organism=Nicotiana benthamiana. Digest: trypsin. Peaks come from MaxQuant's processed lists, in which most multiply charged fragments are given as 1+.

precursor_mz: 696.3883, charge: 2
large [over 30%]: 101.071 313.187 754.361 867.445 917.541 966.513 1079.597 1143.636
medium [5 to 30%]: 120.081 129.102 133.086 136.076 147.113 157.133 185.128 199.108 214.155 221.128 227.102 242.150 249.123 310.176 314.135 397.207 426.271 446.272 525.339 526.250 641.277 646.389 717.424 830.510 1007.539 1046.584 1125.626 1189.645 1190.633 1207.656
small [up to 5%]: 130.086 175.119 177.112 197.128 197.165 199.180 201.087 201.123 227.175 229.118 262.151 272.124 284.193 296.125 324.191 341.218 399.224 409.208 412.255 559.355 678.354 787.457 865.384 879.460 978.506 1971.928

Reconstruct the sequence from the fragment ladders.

Precursor record: m/z 696.3883 | charge 2+ | neutral mass 1390.762 Da.

From the C-terminus, the y series, with water plus one proton (19.018) as its origin:
y1 147.113: +128.095 = K
y2 310.176: +163.063 = Y
y3 397.207: +87.031 = S
y4 526.250: +129.043 = E
y5 641.277: +115.027 = D
y6 754.361: +113.084 = L/I
y7 867.445: +113.084 = L/I
y8 966.513: +99.068 = V
y9 1079.597: +113.084 = L/I
y10 1207.656: +128.059 = Q
Interval from the last y ion to the full peptide (MH+): 184.11 = a gap (could be A + L/I, in either order)

We read the b series from the N-terminus, starting from a proton (1.007):
b2 185.128: +184.121 = a gap (could be A + L/I, in either order)
b3 313.187: +128.059 = Q
b4 426.271: +113.084 = L/I
b5 525.339: +99.068 = V

From these steps alone: <gap 184.121>QLVLLDESYK. Mass does not tell L from I, so L stands for either.

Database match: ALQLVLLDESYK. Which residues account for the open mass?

- AL: calculated 184.121, observed 184.121
The peptide's calculated mass is 1390.771 Da.

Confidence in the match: 0.90
Annotated peaks: y7 867.445; y8 966.513; b3 313.187; y9 1079.597; y6 754.361; Imm-Q 101.071; a2 157.133; y10-18 1189.645; y5 641.277; b4 426.271; b2 185.128; int(LQ) 242.150; y10 1207.656; y4 526.250; y10-17 1190.633; b5 525.339; y3 397.207; Imm-Y 136.076; y1 147.113; y1-18 129.102; int(LQ-28) 214.155; y2 310.176; int(LD-28) 201.123; int(LD) 229.118; int(LL) 227.175; int(LL-28) 199.180; int(QLV) 341.218; y1-17 130.086